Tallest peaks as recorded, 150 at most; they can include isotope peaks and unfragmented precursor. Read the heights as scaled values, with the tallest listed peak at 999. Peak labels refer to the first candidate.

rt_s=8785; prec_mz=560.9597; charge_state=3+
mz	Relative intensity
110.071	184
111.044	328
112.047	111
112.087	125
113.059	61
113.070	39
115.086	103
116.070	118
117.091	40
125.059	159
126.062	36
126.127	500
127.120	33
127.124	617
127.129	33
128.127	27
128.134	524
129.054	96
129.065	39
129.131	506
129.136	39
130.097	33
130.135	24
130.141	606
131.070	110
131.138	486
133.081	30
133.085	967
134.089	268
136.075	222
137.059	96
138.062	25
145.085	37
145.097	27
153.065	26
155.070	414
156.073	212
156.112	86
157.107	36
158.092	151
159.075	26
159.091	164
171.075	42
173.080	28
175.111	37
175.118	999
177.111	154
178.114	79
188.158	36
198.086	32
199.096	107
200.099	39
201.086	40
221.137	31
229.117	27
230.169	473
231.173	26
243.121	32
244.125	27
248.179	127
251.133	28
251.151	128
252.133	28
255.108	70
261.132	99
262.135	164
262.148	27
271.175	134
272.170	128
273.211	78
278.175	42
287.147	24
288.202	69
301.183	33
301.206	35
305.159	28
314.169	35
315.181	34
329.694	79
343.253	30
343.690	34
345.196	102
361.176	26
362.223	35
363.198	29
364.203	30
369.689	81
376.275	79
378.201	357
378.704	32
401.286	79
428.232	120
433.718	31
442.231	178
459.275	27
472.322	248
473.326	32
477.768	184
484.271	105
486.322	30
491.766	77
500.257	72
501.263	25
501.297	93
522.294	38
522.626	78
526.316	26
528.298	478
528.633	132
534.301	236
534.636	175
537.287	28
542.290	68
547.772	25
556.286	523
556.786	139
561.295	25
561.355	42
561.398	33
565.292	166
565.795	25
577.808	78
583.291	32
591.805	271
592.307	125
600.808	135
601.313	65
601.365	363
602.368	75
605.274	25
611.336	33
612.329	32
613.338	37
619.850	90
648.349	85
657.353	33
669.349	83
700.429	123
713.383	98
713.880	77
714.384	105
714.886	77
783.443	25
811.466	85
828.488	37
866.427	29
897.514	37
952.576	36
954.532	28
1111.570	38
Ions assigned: 175.118 [y1]; 288.202 [y2]; 401.286 [y3]; 472.322 [y4]; 601.365 [y5]; 301.183 [y5^2]; 700.429 [y6]; 828.488 [y7]; 345.196 [b1]; 501.297 [b2]; 251.151 [b2^2]; 315.181 [b3^2]; 343.690 [b4^2]; 605.274 [b8^2]; 157.107 [y1-H2O]; 158.092 [y1-NH3]; 271.175 [y2-NH3]; 811.466 [y7-NH3]; 897.514 [y8-H3PO4]; 954.532 [y9-H3PO4]; 477.768 [y9-H3PO4^2]; 619.850 [y11-H3PO4^2]; 484.271 [b2-NH3]; 611.336 [b3-H2O]; 612.329 [b3-NH3]; 669.349 [b4-NH3]; 378.201 [b5-H3PO4^2]; 442.231 [b6-H3PO4^2]; 491.766 [b7-H3PO4^2]; 1111.570 [b8-H3PO4]; 556.286 [b8-H3PO4^2]; 591.805 [b9-H3PO4^2]; 648.349 [b10-H3PO4^2]; 528.298 [prec-H3PO4^3]; 201.086 [int(EA)]; 229.117 [int(VE)]; 314.169 [int(EAL)]; 112.087 [imm. R-NH3]; 230.169 [cleaved tag]; 126.127 [reporter ion]; 127.120 [reporter ion]; 127.124 [reporter ion]; 127.129 [reporter ion]; 128.127 [reporter ion]; 128.134 [reporter ion]; 129.131 [reporter ion]; 129.136 [reporter ion]; 130.135 [reporter ion]; 130.141 [reporter ion]; 131.138 [reporter ion]; 231.173 [cleaved tag+i]; 378.704 [b5-H3PO4^2+i]; 473.326 [y4+i]; 528.633 [prec-H3PO4^3+i]; 556.786 [b8-H3PO4^2+i]; 592.307 [b9-H3PO4^2+i]; 602.368 [y5+i]
Sequence: [+229.1629]-DRQGS[+79.9663]QVEALIR (prob. 99%)
PTMs: a TMT 6/10/11-plex tag on the N-terminus and phosphorylation on S5 | Monoisotopic mass: 1679.8559 Da | Backbone bonds with an ion: 11 of 11 | Protein's organism: Chlamydomonas reinhardtii | Precursor neutral mass: 1679.857 Da | Residues whose order the peaks leave open: none

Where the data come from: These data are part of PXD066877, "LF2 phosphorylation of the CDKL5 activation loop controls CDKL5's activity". In terms of species, the sample is from Chlamydomonas reinhardtii. Protease used: trypsin. Tandem mass spectra were obtained by HCD.